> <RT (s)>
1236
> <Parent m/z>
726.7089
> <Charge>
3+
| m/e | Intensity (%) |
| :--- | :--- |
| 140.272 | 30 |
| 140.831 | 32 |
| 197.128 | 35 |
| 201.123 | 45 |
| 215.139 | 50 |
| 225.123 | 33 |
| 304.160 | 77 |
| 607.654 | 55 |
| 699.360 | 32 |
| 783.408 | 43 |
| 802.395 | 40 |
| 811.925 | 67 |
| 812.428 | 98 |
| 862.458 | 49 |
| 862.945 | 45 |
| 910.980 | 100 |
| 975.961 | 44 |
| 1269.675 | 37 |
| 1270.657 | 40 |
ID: ELDPTGPAQPIEKNGVIDER [fairly confident]
Modified residues: none | Molecular formula: C93H152N26O34 | Mass error: +3.9 ppm | Taxon: Eubacterium maltosivorans | Order not fixed by the main ion series: E1-D3, P7-A8, P10-K13, N14-D18, E19-R20
Peaks accounted for:
- 215.139: a2+
- 225.123: b2-H2O+
- 304.160: y2+
- 607.654: y17+++
- 699.360: y12++
- 783.408: y14++
- 802.395: y7+
- 811.925: y15++
- 812.428: y15++ 13C
- 862.458: y16++
- 910.980: y17++
- 1269.675: y11+

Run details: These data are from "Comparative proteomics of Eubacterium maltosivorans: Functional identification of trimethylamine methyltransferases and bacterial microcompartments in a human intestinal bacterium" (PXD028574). The sample was obtained from Eubacterium maltosivorans. Recorded for this sample: material: cells; medium: basal medium with 2.5 g/L peptone and 2.5 g/L yeast extract; time: late exponential phase. Protein cleavage by trypsin. The measurements used Orbitrap Exploris 480 as the mass spectrometer and HCD for fragmentation.